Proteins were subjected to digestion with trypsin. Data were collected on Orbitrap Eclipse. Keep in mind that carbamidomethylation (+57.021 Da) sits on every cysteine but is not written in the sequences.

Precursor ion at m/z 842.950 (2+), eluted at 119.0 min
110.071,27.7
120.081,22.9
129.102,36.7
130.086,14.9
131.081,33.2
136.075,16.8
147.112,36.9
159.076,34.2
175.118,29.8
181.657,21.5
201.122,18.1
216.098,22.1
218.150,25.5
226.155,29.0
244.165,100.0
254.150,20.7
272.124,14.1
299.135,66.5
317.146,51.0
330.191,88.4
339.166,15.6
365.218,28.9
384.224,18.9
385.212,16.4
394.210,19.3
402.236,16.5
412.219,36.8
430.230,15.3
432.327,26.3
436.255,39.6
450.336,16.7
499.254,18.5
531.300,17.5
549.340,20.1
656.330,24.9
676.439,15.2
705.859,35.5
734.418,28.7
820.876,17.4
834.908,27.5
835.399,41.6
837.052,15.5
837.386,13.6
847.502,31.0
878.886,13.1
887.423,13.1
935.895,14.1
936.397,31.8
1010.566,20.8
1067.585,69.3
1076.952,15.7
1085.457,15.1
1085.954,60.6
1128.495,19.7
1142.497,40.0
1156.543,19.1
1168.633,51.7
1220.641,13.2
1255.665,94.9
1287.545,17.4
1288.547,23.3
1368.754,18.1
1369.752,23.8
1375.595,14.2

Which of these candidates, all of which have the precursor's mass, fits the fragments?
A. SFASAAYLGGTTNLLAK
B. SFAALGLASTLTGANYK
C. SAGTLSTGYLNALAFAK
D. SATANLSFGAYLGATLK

C

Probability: 0.99
What each peak is: {"1255.665": "y12", "1067.585": "y10", "299.135": "b4-H2O", "1168.633": "y11", "317.146": "b4", "436.255": "y4", "147.112": "y1", "412.219": "b5-H2O", "129.102": "y1-H2O", "159.076": "b2", "131.081": "a2", "847.502": "y8", "365.218": "y3", "734.418": "y7", "218.150": "y2", "1369.752": "y13 isotope", "120.081": "F immonium", "216.098": "b3", "1010.566": "y9", "549.340": "y5", "499.254": "b6-H2O", "201.122": "y2-NH3", "1368.754": "y13", "136.075": "Y immonium", "402.236": "a5", "430.230": "b5", "130.086": "y1-NH3"}